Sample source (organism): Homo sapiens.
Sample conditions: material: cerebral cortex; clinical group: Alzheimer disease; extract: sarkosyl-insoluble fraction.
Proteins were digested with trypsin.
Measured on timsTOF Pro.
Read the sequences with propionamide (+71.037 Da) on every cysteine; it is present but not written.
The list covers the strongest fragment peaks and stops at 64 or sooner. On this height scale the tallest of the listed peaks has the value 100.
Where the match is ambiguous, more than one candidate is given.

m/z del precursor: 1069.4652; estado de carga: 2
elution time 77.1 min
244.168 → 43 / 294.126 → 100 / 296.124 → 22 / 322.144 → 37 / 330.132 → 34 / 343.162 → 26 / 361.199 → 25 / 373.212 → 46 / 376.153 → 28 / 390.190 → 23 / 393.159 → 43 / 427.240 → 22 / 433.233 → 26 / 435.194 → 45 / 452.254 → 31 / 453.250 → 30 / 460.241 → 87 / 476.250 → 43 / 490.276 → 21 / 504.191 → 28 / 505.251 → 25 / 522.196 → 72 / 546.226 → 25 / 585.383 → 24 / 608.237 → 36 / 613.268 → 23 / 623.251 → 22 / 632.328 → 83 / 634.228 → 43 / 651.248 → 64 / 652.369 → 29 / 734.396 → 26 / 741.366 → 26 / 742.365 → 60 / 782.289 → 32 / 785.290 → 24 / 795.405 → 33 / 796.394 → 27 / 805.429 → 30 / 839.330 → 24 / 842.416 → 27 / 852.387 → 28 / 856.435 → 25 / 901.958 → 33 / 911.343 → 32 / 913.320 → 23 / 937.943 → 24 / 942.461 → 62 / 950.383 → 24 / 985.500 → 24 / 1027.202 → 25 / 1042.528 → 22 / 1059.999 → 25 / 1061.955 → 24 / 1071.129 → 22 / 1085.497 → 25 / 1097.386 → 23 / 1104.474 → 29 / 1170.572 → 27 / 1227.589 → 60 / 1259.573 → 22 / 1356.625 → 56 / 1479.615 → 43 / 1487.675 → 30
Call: CFAEEMEGEVFYATSPEK
Probability correct: 0.99
Next best: none
PTMs: only the fixed ones; Chemical formula: C94H136N20O33S2; Mass error: +6.5 ppm; Explained intensity: 41%; Backbone bonds with an ion: 11 of 17; Source protein: Aggrecan core protein (ACAN, P16112); Residues: 246-263; Precursor neutral mass: 2136.916 Da; Specificity: one end was not made by the enzyme; Order not fixed by the main ion series: C1-A3, F11-Y12, A13-T14, P16-K18
Peak annotations: 373.212 y3+, 460.241 y4+, 632.328 y6+, 942.461 y8+, 1170.572 y10+, 1227.589 y11+, 1356.625 y12+, 1487.675 y13+, 393.159 b3+, 522.196 b4+, 651.248 b5+, 782.289 b6+, 911.343 b7+, 1097.386 b9+, 504.191 b4-H2O+, 294.126 a2+, 623.251 a5+, 330.132 AEE internal